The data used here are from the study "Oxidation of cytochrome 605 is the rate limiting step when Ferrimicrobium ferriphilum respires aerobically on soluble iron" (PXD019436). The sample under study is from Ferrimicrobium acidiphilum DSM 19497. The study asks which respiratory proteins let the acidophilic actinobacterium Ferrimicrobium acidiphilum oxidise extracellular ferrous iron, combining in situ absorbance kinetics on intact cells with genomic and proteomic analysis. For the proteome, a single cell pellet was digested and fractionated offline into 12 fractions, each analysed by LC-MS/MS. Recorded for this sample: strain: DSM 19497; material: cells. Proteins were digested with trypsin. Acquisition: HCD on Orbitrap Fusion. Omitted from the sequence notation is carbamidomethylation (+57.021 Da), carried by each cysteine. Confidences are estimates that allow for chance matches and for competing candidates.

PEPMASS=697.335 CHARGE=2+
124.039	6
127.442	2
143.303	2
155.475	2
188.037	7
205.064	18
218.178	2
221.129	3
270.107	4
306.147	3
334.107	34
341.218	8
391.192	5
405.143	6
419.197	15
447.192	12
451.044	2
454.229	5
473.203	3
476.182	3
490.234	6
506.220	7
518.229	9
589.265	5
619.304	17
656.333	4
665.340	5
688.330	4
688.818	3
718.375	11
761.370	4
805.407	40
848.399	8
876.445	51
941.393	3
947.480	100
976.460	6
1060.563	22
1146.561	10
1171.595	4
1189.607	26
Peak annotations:
ion	m/z
y3 +SER	391.192
y4 +D	506.220
y5 +I	619.304
y6 +V	718.375
y7 +S	805.407
y8 +A	876.445
y9 +A	947.480
y10 +I	1060.563
y11 +E	1189.607
b2 +GM(ox)	205.064
b3 +E	334.107
b4 +I	447.192
b5 +A	518.229
b6 +A	589.265
y11-H2O	1171.595
b3-CH4SO	270.107
b5-CH4SO	454.229
a4	419.197
a5	490.234
precursor-CH4SO(2+)	665.340
precursor-H2O(2+)	688.330
precursor-NH3(2+)	688.818
Best candidate: GM(ox)EIAASVIDSER, 0.99
Modifications: oxidation on M2
Calculated monoisotopic mass: 1392.6555 Da
Intensity explained: 82%
Backbone bonds with an ion: 9 of 12
Taxon: Ferrimicrobium acidiphilum
Stretches of unproven order: G1-M2, S11-R13